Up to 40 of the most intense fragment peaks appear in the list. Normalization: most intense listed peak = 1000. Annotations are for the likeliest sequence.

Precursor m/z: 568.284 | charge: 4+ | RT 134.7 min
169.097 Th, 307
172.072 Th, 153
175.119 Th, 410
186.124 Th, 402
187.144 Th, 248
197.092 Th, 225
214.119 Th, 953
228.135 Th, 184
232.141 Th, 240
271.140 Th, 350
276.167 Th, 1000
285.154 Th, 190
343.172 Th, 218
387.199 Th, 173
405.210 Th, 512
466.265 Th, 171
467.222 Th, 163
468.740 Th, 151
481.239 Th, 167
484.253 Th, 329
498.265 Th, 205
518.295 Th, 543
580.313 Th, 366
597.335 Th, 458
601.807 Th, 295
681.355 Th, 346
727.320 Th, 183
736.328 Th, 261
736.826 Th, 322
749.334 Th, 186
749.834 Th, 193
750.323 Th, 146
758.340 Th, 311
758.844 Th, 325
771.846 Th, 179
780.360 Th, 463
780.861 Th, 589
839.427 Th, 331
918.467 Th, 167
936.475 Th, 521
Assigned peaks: [(175.119, "y1 +R"), (276.167, "y2 +T"), (405.210, "y3 +E"), (484.253, "b5"), (387.199, "y3-H2O"), (467.222, "b5-NH3"), (681.355, "b12-H2O 2+"), (285.154, "internal LGN")]
Possible peptides:
1. AQLGNETFKSFRWWNETR, 60%
2. something else, 40%

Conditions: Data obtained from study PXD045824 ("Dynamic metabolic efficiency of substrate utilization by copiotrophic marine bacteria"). The study covers Alteromonas macleodii and Ruegeria pomeroyi DSS-3. Two copiotrophic marine bacteria, Ruegeria pomeroyi DSS-3 and Alteromonas macleodii MIT1002, were grown in batch culture on glucose, acetate, or both at equal carbon equivalents. Growth, uptake, respiration and gene and protein expression were followed through the growth cycle to understand determinants of bacterial growth and carbon use efficiency. Proteomes of biological triplicates were measured by label-free LC-MS/MS. The peptides result from digestion with trypsin. Run on Orbitrap Fusion.